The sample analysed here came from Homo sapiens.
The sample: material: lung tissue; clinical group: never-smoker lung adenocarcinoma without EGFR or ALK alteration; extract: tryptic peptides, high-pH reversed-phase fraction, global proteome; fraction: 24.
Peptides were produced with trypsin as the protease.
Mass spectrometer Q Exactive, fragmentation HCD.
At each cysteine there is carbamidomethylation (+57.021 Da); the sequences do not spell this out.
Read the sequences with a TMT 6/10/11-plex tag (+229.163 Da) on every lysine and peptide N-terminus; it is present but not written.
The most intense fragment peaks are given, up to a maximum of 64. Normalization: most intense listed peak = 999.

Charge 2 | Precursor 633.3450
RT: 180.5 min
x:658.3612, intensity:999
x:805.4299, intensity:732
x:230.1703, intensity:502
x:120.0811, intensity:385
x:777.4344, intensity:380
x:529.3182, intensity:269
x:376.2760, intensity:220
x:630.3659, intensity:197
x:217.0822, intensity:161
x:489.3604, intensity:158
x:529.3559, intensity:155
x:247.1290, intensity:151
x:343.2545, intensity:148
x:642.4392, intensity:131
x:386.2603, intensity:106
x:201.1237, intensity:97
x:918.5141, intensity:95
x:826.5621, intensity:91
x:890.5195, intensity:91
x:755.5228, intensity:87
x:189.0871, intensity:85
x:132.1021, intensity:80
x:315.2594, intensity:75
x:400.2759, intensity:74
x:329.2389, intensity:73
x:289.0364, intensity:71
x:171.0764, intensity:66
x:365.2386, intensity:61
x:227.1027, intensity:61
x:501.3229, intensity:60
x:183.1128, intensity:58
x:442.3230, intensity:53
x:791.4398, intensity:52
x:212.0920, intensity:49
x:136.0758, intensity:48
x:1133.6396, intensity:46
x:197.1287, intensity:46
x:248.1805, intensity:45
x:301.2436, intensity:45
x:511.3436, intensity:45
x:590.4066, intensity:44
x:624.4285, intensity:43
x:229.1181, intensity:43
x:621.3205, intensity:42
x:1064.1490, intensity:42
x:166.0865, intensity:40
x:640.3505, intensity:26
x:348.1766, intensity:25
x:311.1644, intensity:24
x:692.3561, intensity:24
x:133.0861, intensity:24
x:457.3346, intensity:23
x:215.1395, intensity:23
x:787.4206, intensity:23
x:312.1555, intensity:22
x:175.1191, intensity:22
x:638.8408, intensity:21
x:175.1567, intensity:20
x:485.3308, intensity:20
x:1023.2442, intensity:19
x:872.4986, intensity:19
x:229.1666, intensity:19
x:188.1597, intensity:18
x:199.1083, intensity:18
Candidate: IGEEFLTDL
Certainty: high, 99%
Calculated mass: 1264.6754 Da | Cleavages seen: 8 of 8 | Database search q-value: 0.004 | Organism: Homo sapiens | Precursor neutral mass: 1264.675 Da | Termini: one end was not made by the enzyme | Residues whose order the peaks leave open: none
Fragment ions:
| m/z | ion |
|---|---|
| 658.36 | b4 |
| 805.43 | b5 |
| 230.17 | intact tag |
| 120.08 | F immonium |
| 777.43 | a5 |
| 529.32 | b3 |
| 630.37 | a4 |
| 217.08 | int TD |
| 247.13 | y2 |
| 343.25 | b1 |
| 918.51 | b6 |
| 890.52 | a6 |
| 189.09 | int TD-CO |
| 132.10 | y1 |
| 315.26 | a1 |
| 400.28 | b2 |
| 501.32 | a3 |
| 197.13 | int LT-H2O |
| 229.12 | y2-H2O |
| 640.35 | b4-H2O |
| 348.18 | y3 |
| 215.14 | int LT |
| 787.42 | b5-H2O |